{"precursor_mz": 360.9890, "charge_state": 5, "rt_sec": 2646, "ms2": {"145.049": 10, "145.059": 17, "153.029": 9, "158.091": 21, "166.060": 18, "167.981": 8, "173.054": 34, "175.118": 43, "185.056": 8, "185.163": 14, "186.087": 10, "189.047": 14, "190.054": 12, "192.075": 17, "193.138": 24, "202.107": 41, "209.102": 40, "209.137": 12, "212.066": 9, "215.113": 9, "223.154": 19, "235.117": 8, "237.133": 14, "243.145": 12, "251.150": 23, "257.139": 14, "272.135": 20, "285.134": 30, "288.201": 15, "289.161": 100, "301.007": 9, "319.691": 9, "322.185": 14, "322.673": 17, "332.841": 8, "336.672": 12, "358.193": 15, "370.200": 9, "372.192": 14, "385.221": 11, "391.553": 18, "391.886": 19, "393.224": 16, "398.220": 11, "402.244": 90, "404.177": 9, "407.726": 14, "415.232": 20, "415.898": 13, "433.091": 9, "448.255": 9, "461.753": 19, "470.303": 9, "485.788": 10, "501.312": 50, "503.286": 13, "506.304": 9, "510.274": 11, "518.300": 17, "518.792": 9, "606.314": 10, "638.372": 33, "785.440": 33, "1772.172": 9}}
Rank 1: DGGQTVAHLHFHVLGGR
Chance of being right: 99%
Chemical formula: C79H121N27O22; Monoisotopic mass: 1799.9179 Da; Matched intensity: 65%; Protein: Putative HIT-like protein (NITMOv2_0845, A0A0K2G8L1); Protein positions: 91-107
What each peak is:
m/z 175.12: y_1
m/z 289.16: y_3
m/z 402.24: y_4
m/z 501.31: y_5
m/z 638.37: y_6
m/z 319.69: y_6²⁺
m/z 785.44: y_7
m/z 393.22: y_7²⁺
m/z 461.75: y_8²⁺
m/z 518.30: y_9²⁺
m/z 391.55: y_10³⁺
m/z 415.23: y_11³⁺
m/z 448.26: y_12³⁺
m/z 173.05: b_2
m/z 158.09: y_1-NH3
m/z 215.11: y_2-NH3
m/z 272.14: y_3-NH3
m/z 385.22: y_4-NH3
m/z 212.07: b_3-H2O
m/z 145.06: a_2
m/z 186.09: int(GQ)
m/z 209.10: int(AH)
m/z 209.14: int(HV-CO)
m/z 223.15: int(HL-CO)
m/z 237.13: int(HV)
m/z 251.15: int(HL)
m/z 257.14: int(HF-CO)
m/z 285.13: int(HF)
m/z 322.19: int(AHL)
m/z 398.22: int(LHF)
m/z 391.89: y_10³⁺ isotope

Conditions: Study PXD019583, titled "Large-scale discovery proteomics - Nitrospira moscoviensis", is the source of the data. Derived from Nitrospira moscoviensis. Conditions of this sample: run type: fraction series; strain: M-1; genome: NZ_CP011801.1; material: cells; medium: NOB mineral salts medium with nitrite; setting: membrane bioreactor, steady state; extract: soluble protein fraction, high pH reversed-phase fractionated; fraction: high pH fraction 6. Enzyme used for proteolysis: trypsin. Instrument for these spectra: Q Exactive.